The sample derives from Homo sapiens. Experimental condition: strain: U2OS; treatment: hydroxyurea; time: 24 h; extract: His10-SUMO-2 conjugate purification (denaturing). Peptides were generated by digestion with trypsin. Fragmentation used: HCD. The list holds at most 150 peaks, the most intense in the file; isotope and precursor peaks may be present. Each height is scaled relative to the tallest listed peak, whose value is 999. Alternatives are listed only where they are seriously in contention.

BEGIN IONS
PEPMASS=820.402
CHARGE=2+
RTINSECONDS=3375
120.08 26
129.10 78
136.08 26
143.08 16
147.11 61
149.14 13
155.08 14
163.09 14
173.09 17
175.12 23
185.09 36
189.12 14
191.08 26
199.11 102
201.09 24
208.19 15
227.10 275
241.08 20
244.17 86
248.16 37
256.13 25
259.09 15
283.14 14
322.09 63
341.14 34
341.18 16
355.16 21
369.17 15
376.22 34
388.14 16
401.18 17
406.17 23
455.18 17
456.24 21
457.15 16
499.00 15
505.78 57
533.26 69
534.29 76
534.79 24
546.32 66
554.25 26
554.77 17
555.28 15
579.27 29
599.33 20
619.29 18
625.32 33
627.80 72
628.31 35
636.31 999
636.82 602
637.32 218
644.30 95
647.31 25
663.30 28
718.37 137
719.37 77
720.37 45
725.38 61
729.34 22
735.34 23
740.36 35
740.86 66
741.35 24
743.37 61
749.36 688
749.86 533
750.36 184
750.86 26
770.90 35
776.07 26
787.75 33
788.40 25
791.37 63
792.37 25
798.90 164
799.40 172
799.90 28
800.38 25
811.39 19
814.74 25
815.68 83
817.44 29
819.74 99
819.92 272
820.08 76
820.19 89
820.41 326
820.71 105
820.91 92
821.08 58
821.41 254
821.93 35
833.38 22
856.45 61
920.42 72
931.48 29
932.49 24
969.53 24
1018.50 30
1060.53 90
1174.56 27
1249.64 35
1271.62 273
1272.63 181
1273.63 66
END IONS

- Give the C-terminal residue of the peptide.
  Lysine, symbol K.

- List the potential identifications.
  [Carbamyl]-VPEPNENVGDAVQTK
Reliability: 0.99

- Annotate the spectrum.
  y1 147.11
y2 248.16
y3 376.22
y5 546.32
y7 718.37
y8 817.44
y9 931.48
y10 1060.53
y11 1174.56
y12 1271.62
y12^2 636.31
y14^2 749.36
b1 143.08
b3 369.17
y1-H2O 129.10
y11-NH3^2 579.27
y12-NH3^2 627.80
y14-H2O^2 740.36
y14-NH3^2 740.86
a3 341.18
precursor-H2O^2 811.39
PE-CO internal 199.11
PE internal 227.10
EPN internal 341.14
PNENV internal 554.25
y12-NH3^2+i 628.31
y12^2+i 636.82
y12^2+2i 637.32
y7+i 719.37
y14^2+i 749.86
y14^2+2i 750.36
y14^2+3i 750.86
y9+i 932.49
y12+i 1272.63
y12+2i 1273.63

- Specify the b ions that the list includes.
  b1 and b3.